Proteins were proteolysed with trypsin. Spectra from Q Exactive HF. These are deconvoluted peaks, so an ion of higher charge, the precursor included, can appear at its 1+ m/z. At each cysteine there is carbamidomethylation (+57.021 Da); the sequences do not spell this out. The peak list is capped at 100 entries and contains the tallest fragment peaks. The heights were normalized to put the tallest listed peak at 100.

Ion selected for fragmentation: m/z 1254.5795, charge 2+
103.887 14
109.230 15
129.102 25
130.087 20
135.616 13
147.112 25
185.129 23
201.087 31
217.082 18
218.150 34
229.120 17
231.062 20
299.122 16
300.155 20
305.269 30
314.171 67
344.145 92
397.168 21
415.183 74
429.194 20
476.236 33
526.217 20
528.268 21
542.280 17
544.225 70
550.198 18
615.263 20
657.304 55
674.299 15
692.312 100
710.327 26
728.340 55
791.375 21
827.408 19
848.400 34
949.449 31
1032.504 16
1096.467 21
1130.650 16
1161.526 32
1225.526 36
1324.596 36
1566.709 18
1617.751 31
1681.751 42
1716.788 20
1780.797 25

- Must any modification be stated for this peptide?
  Yes, the peptide bears oxidation on M14.

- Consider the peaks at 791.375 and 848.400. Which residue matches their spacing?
  With a residue mass of 57.021, glycine (G) matches the gap of 57.025.

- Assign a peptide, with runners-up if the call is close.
  DDLAELAVDELVEM[Oxidation]TGVSEEEAK (99%)

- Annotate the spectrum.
  y6 at 692.312, b3 at 344.145, b4 at 415.183, b5 at 544.225, LAE internal at 314.171, b7 at 728.340, b6 at 657.304, y15 at 1681.751, y11 at 1225.526, y12 at 1324.596, y8 at 848.400, y2 at 218.150, y4 at 476.236, y11-CH4SO at 1161.526, AE internal at 201.087, y9 at 949.449, y15-CH4SO at 1617.751, b7-H2O at 710.327, y16 at 1780.797, y1 at 147.112, y1-H2O at 129.102, LA internal at 185.129, y7 at 791.375, b4-H2O at 397.168, y10 at 1096.467, DLA internal at 300.155, b5-H2O at 526.217, y1-NH3 at 130.087, b2 at 231.062, b8 at 827.408, SE internal at 217.082, y14 at 1566.709, DL internal at 229.120, y6-H2O at 674.299

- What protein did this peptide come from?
  Transcription termination/antitermination protein NusA (nusA, Q0K9B8), residues 457 to 479.

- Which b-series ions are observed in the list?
  b2, b3, b4, b5, b6, b7 and b8.